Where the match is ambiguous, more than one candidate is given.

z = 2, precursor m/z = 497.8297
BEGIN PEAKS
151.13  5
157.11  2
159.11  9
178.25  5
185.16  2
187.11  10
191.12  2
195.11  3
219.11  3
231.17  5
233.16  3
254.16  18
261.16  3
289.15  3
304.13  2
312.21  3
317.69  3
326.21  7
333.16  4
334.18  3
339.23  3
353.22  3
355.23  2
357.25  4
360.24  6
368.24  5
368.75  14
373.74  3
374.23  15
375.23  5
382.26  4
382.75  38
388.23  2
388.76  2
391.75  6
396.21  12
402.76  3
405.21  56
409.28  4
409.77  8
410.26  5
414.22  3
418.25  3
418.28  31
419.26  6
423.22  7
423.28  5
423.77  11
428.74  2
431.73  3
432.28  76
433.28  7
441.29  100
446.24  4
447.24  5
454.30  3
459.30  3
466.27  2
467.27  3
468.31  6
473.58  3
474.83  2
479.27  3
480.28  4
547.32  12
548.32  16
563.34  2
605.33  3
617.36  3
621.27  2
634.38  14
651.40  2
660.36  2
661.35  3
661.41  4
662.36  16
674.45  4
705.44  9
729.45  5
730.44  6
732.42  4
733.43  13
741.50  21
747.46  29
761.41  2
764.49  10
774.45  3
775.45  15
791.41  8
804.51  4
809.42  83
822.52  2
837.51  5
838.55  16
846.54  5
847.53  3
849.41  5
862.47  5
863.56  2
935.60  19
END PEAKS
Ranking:
1. RPRGLALVL - 99%
Elemental formula: C45H83N15O10; Theoretical neutral mass: 993.6447 Da; Precursor error: +0.1 ppm; Explained intensity: 31%; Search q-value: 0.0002; Measured neutral mass: 993.645 Da; Residues whose order the peaks leave open: G4-A6
Fragment ions: 231.17 y2+ | 254.16 b2+ | 317.69 b6-NH3++ | 326.21 b6++ | 355.23 int(GLAL) | 373.74 b7-H2O++ | 374.23 b7-NH3++ | 382.75 b7++ | 410.26 b3+ | 423.28 b8-H2O++ | 423.77 b8-NH3++ | 432.28 b8++ | 563.34 b5-NH3+ | 634.38 b6-NH3+ | 651.40 b6+ | 741.50 y7+ | 747.46 b7-NH3+ | 764.49 b7+ | 838.55 y8+ | 846.54 b8-NH3+ | 863.56 b8+
Further peaks fit a co-eluting peptide: SVFGTM(+15.99)PLK, charge 2, m/z 498.27; its peaks: 187.11 b2+ | 334.18 b3+ | 357.25 y3+ | 605.33 y5+ | 662.36 y6+ | 809.42 y7+

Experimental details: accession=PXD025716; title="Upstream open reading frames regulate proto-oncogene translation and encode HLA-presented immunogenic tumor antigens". Species of origin: Homo sapiens. HLA class I immunoaffinity purification with pan-HLA antibody W6/32 from CD34-enriched progenitor cells; peptides separated on 25 cm PepMap nano-LC column, 90 min gradient, Orbitrap Fusion Lumos, data-dependent top-speed CID, m/z 400–650. Sample conditions: material: CD34-enriched hematopoietic progenitor cells from mobilized blood; clinical group: benign (no hematological malignancy); extract: HLA class I peptides (W6/32 immunoaffinity); method: nano-LC-MS/MS, Orbitrap Fusion Lumos, CID, positive. Measurement was carried out with no protease digestion. The fragments were produced by CID.